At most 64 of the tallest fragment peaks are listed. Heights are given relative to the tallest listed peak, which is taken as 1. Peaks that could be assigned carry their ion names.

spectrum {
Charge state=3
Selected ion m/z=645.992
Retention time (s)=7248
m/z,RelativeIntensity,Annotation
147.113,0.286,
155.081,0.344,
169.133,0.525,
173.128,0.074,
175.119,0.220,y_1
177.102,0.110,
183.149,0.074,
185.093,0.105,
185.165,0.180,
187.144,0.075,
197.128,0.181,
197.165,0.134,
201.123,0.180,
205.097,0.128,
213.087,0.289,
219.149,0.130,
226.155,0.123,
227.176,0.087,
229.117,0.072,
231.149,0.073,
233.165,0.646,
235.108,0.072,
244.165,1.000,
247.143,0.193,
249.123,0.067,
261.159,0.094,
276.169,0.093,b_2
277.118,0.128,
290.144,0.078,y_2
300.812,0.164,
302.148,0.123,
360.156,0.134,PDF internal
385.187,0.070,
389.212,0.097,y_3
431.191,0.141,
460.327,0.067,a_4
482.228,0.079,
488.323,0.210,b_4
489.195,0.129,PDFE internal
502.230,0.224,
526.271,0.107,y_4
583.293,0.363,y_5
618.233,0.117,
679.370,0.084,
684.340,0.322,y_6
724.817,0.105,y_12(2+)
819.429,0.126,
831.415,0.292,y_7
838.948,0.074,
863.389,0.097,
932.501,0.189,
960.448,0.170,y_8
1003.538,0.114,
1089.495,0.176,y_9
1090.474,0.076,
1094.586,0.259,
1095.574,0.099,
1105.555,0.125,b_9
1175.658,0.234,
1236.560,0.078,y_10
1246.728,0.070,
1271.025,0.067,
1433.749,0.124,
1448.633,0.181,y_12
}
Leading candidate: KFVIPDFEEFTGHVDR
Confidence: 0.99
Mods: none
Molecular formula: C90H130N22O26
Backbone bonds with an ion: 12 of 15
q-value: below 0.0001
Precursor neutral mass: 1934.954 Da
Residues whose order the peaks leave open: K1-F2, V3-I4, P5-D6

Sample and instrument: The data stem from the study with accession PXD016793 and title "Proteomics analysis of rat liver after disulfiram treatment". The sample is from Rattus norvegicus. Recorded for this sample: strain: Sprague-Dawley; material: liver; treatment: none (standard diet alone); dose: 0 mg/kg body weight; medium: standard diet; time: 12 weeks. Enzyme used for proteolysis: trypsin. Acquisition details: instrument Q Exactive, fragmentation HCD.